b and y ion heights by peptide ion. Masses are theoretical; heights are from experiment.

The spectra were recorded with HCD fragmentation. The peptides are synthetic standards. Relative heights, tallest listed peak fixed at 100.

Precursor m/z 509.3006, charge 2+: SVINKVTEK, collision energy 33
147.113	17	y1
187.108	50	b2
276.155	6	y2
300.192	5	b3
359.708	8	y6²⁺
377.203	25	y3
414.235	2	b4
416.250	46	y7²⁺
465.785	10	y8²⁺
476.271	21	y4
542.330	1	b5
604.366	23	y5
641.398	7	b6
718.409	69	y6
742.446	4	b7
831.493	100	y7
871.488	3	b8
930.562	1	y8

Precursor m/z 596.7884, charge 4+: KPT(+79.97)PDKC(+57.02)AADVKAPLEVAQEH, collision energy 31
156.077	90	y1
226.155	97	b2
242.611	5	y4²⁺
285.119	34	y2
292.145	6	y5²⁺
407.169	23	b3
413.178	20	y3
454.191	23	b7²⁺
461.735	81	y8²⁺
484.215	100	y4
488.230	10	b13³⁺
489.709	23	b8²⁺
497.254	24	y9²⁺
520.581	20	b14³⁺
525.228	20	b9²⁺
546.603	7	y15³⁺
558.276	17	b15³⁺
561.301	22	y10²⁺
582.741	32	b10²⁺
583.283	79	y5
589.302	5	y16³⁺
601.290	19	b16³⁺
610.835	28	y11²⁺
619.249	23	b5
632.276	20	b11²⁺
634.313	13	b17³⁺
657.992	4	b18³⁺
659.995	28	y18³⁺
668.349	20	y12²⁺
696.323	12	b12²⁺
703.867	36	y13²⁺
712.326	72	y6
731.842	25	b13²⁺
739.386	35	y14²⁺
747.344	22	b6
752.684	9	y20³⁺
819.401	16	y15²⁺
825.410	29	y7
836.910	6	b15²⁺
883.449	5	y16²⁺
901.431	17	b16²⁺
922.463	86	y8
950.966	5	b17²⁺
986.484	9	b18²⁺
989.489	3	y18²⁺
993.500	32	y9
1049.449	3	b9
1121.595	8	y10
1164.475	4	b10
1263.544	7	b11

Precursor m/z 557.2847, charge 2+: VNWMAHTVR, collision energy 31
175.119	18	y1
214.119	48	b2
256.651	3	y4²⁺
274.187	6	y2
292.169	5	y5²⁺
357.689	7	y6²⁺
375.235	19	y3
400.198	26	b3
450.729	41	y7²⁺
507.751	37	y8²⁺
512.294	41	y4
531.238	3	b4
583.331	100	y5
602.276	2	b5
714.372	97	y6
739.334	2	b6
840.382	2	b7
900.451	81	y7
1014.494	16	y8

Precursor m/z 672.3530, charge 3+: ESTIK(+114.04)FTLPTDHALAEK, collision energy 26
147.113	19	y1
276.155	3	y2
318.130	6	b3
334.690	5	y6²⁺
347.193	4	y3
460.277	4	y4
491.254	100	y9²⁺
547.796	17	y10²⁺
598.320	15	y11²⁺
668.373	7	y6
671.854	32	y12²⁺
673.352	23	b5
783.400	7	y7
792.923	59	y13²⁺
849.465	10	y14²⁺
884.447	9	y8
921.468	7	b7
981.500	73	y9
1034.552	8	b8
1195.632	6	y11
1342.700	4	y12